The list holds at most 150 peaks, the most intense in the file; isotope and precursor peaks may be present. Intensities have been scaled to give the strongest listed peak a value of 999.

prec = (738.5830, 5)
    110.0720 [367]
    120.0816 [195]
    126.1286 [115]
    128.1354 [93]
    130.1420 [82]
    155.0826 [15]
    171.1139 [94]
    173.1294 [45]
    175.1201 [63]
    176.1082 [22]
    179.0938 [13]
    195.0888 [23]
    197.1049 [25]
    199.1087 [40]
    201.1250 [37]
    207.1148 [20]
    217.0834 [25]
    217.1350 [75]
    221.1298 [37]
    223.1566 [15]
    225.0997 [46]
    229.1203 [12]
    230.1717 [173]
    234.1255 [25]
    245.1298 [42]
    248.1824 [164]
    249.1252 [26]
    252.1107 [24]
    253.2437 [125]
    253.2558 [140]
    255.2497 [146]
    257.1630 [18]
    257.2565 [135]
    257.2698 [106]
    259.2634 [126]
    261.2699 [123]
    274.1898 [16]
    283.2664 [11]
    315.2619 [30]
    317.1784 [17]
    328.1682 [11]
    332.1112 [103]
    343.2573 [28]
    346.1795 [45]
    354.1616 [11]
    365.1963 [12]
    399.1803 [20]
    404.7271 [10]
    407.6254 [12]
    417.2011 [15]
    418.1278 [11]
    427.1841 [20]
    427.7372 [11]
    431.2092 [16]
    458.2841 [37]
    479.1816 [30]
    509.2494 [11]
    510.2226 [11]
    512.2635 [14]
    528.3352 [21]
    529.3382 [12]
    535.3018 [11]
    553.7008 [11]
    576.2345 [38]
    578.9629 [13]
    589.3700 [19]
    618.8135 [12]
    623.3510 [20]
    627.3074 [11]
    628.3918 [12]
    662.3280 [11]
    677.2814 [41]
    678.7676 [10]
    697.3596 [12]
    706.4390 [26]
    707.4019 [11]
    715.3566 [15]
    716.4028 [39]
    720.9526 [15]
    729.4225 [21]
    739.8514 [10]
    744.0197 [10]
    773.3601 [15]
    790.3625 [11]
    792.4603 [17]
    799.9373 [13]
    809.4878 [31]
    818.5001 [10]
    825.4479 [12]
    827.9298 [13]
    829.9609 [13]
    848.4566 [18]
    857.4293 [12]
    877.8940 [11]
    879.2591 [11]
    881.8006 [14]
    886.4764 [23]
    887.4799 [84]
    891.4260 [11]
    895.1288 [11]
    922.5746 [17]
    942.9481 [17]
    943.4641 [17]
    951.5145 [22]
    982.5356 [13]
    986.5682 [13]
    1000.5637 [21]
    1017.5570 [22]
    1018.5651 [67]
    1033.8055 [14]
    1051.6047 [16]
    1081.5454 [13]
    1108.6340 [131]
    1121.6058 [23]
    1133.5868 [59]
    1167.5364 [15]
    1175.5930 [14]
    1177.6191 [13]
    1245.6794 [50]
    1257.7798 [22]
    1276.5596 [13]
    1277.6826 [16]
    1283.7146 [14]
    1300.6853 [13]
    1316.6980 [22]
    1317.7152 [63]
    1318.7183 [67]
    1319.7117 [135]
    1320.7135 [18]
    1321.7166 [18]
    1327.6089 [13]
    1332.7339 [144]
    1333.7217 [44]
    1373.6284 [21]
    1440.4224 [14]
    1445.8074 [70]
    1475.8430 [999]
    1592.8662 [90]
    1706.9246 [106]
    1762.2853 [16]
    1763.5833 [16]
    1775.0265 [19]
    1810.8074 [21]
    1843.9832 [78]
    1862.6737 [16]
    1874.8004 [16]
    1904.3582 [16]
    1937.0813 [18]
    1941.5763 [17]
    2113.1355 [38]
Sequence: TPFTDDITVSFSHQGVLHNFISHGEIGYK(+229.16)GR, 99%
Formula: C164[13C]4H251N44[15N]O49; Share of listed intensity explained: 35%; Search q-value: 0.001; Protein match: VWFD domain-containing protein (MGAL_10B092382A, A0A8B6HNF8); Location: 931-961; Taxon: Mytilus galloprovincialis; Measured neutral mass: 3687.879 Da; Order taken from the database: T1-P2, V9-Q14, G15-L17, G27-G30
Labelled peaks: 110.0720 immonium H, 120.0816 immonium F, 126.1286 reporter ion, 128.1354 reporter ion, 130.1420 reporter ion, 171.1139 a2, 175.1201 y1, 199.1087 b2, 230.1717 whole tag, 328.1682 b3-H2O, 332.1112 internal TDD, 346.1795 b3, 365.1963 internal LHN, 399.1803 internal HNF, 479.1816 internal FTDD, 512.2635 internal LHNF, 576.2345 internal PFTDD, 623.3510 y9++, 677.2814 b6, 790.3625 b7, 792.4603 y5-NH3, 809.4878 y5, 891.4260 b8, 922.5746 y6, 1051.6047 y7, 1081.5454 y27+++, 1108.6340 y8, 1245.6794 y9, 1332.7339 y10, 1445.8074 y11, 1592.8662 y12, 1706.9246 y13, 1843.9832 y14, 2113.1355 y17

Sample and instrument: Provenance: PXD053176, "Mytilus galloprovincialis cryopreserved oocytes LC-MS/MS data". Organism: Mytilus galloprovincialis. Sample details: material: oocytes; multiplexed conditions: seawater control, DMSO 1.5 M, ethylene glycol 1.5 M, each cryoprotectant with flash freezing or monitored slow freezing; fraction: 8. Proteolysis was carried out with trypsin. Instrument of acquisition: LTQ Orbitrap Elite.